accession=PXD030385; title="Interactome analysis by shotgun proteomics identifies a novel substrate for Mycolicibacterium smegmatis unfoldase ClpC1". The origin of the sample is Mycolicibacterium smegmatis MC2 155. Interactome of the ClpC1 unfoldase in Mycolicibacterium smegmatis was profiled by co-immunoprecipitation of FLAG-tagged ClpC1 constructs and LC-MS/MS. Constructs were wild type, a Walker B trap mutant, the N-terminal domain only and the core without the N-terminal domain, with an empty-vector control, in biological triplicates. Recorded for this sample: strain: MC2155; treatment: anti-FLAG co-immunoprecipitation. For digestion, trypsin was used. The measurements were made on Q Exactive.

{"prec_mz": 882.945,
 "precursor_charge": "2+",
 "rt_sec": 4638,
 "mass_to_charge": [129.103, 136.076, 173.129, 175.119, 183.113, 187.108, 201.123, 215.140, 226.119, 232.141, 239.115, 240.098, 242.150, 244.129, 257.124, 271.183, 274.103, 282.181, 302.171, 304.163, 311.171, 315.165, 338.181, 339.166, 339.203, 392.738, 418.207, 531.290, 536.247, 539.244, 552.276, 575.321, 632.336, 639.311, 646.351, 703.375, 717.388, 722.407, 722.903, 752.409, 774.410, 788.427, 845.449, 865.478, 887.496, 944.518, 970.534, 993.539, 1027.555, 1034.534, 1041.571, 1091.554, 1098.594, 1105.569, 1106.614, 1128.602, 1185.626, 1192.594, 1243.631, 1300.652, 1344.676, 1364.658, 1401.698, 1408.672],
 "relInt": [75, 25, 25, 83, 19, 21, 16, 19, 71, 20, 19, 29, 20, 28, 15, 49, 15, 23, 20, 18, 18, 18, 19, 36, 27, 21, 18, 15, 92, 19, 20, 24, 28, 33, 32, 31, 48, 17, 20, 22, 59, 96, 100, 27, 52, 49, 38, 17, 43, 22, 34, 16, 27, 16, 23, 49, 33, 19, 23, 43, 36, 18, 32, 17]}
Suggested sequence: [Carbamidomethyl]-VSITDSAM[Oxidation]VAAATLADR
Confidence: 70%
Also possible: none of these 30%
Fragment annotation: 129.103 -> a1; 175.119 -> y1; 226.119 -> b2-18; 242.150 -> internal VAA; 244.129 -> b2; 274.103 -> internal DSA; 302.171 -> internal SIT; 315.165 -> internal AAAT; 339.203 -> b3-18; 575.321 -> y5; 646.351 -> y6; 717.388 -> y7; 788.427 -> y8; 887.496 -> y9; 970.534 -> y10-64; 1034.534 -> y10; 1041.571 -> y11-64; 1105.569 -> y11; 1128.602 -> y12-64; 1192.594 -> y12; 1243.631 -> y13-64; 1344.676 -> y14-64; 1408.672 -> y14